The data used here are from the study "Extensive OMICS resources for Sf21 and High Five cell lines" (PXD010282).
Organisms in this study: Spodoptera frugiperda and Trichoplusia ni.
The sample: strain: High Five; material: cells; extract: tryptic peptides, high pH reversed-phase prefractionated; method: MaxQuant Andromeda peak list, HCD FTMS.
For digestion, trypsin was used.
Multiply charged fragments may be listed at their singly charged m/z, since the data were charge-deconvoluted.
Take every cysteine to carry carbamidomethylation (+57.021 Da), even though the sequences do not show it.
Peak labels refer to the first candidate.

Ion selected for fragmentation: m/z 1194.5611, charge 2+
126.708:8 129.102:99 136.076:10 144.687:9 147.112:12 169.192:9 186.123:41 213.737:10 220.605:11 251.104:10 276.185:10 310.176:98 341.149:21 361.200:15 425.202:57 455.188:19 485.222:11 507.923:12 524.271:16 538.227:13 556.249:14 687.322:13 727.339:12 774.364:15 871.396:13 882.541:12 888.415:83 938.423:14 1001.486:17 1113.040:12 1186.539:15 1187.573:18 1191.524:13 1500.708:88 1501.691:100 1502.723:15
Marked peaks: {"147.11": "y1", "310.18": "y2", "425.20": "y3", "524.27": "y4", "687.32": "y5", "774.36": "y6", "1001.49": "y8", "1187.57": "y9", "888.42": "b8", "1500.71": "b13", "129.10": "y1-H2O", "871.40": "b8-NH3", "186.12": "GK internal", "251.10": "SY internal", "455.19": "PNEN internal", "727.34": "PSEWLN internal", "136.08": "imm Y"}
Likeliest peptide: FGKPNENTPSEWLNSYVDYK
Estimated confidence: 0.99
Elemental formula: C109H154N26O35; Share of listed intensity explained: 66%; Bond coverage: 10 of 19; Protein match: H/ACA ribonucleoprotein complex subunit 4-like (LOC113492352, A0A7E5VBG0); Taxon: Trichoplusia ni; Order not shown by the fragments: F1-T8, P9-E11